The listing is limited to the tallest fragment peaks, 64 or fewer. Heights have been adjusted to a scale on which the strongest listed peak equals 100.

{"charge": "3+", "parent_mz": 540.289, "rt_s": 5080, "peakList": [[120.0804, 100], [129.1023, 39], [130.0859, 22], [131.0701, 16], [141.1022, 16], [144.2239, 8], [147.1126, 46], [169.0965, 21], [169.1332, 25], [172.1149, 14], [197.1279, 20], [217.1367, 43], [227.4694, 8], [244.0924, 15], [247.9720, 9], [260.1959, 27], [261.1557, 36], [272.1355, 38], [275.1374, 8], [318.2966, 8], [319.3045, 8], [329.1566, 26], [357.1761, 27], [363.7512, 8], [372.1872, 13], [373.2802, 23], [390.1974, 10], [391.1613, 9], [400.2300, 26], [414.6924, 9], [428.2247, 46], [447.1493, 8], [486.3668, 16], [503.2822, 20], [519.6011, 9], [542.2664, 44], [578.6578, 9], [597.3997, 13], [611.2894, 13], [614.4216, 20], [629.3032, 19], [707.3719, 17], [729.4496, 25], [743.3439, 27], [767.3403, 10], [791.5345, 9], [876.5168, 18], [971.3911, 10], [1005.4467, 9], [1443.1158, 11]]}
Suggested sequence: RN[Deamidated]GVNSNFDQLLLK (99%)
Monoisotopic mass: 1617.8475 Da | Matched intensity: 63% | Bonds covered: 12 of 13 | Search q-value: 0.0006 | Protein: non-specific serine/threonine protein kinase (AXG93_1626s1030, A0A176WAC8) | Species: Marchantia polymorpha | Measured neutral mass: 1617.845 Da | Order taken from the database: R1-N2
Peak identities:
- 120.0804: immonium F
- 129.1023: y1-H2O
- 130.0859: y1-NH3
- 147.1126: y1
- 244.0924: int DQ
- 260.1959: y2
- 272.1355: b2
- 329.1566: b3
- 357.1761: int DQL
- 373.2802: y3
- 391.1613: int FDQ
- 400.2300: a4
- 428.2247: b4
- 486.3668: y4
- 542.2664: b5
- 597.3997: y5-NH3
- 611.2894: b6-H2O
- 614.4216: y5
- 629.3032: b6
- 729.4496: y6
- 743.3439: b7
- 876.5168: y7
- 1005.4467: b9

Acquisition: The biological source of the sample is Marchantia polymorpha. The enzyme used for digestion was trypsin. Acquisition details: instrument Orbitrap Exploris 480, fragmentation HCD.